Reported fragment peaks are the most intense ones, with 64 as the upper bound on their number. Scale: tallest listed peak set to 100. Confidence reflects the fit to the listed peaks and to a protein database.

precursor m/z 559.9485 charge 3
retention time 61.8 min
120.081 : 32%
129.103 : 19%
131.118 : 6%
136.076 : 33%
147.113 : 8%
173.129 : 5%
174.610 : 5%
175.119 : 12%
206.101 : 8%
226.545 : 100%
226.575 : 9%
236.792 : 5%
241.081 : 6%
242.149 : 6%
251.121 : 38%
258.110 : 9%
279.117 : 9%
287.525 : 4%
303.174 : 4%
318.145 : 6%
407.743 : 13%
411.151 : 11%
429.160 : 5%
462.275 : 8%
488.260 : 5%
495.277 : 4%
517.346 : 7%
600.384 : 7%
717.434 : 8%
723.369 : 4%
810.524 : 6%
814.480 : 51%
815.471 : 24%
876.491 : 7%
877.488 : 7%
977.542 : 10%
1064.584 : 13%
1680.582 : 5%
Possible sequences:
1) MFFSTSYPAELTKR (0.99)
PTMs: none | Formula: C77H116N18O22S | Bonds covered: 7 of 13 | Observed mass: 1676.824 Da | Order taken from the database: M1-F2, F3-T5, A9-E10, L11-K13
Fragment ions:
120.081,imm F
136.076,imm Y
175.119,y1
251.121,a2
279.117,b2
407.743,y7²⁺
517.346,y4
717.434,y6
814.480,y7
977.542,y8
1064.584,y9

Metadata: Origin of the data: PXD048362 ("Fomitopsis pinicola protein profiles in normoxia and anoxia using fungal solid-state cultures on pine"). Species sampled: Fomitopsis pinicola. Protein digestion was performed with trypsin. Tandem mass spectra were obtained on Orbitrap Exploris 480.